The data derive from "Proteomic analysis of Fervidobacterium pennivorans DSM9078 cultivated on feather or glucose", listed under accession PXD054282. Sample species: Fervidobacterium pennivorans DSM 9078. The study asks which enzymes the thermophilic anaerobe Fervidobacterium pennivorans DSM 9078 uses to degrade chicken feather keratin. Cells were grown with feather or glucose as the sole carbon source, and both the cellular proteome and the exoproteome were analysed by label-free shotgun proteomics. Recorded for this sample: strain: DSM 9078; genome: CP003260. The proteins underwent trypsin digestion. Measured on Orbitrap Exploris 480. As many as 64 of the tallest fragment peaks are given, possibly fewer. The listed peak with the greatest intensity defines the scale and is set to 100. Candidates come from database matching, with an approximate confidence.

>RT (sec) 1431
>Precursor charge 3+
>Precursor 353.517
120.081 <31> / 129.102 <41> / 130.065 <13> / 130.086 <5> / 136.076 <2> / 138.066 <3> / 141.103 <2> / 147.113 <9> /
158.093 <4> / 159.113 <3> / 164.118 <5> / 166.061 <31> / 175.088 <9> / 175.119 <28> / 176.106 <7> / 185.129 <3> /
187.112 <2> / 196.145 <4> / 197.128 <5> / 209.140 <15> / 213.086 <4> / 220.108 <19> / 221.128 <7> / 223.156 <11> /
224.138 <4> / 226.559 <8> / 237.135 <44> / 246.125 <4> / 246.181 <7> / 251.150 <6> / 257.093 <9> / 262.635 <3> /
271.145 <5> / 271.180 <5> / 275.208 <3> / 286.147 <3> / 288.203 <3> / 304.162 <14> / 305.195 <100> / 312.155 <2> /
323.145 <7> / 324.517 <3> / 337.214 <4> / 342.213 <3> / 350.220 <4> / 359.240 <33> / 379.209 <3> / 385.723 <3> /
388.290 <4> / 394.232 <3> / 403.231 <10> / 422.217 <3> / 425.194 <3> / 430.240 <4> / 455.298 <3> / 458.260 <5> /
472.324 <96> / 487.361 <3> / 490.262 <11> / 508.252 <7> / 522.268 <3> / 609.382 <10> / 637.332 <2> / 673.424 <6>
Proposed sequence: GQHVFSVER, probability 0.99
PTMs: none; Formula: C46H71N15O14; Calculated monoisotopic mass: 1057.5305 Da; Share of listed intensity explained: 16%; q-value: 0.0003; Precursor neutral mass: 1057.529 Da
Peak annotations:
imm. F: 120.08
a2: 158.09
y1: 175.12
y2-H2O: 286.15
y2: 304.16
b3: 323.15
y3: 403.23
b4: 422.22
y4: 490.26
y5: 637.33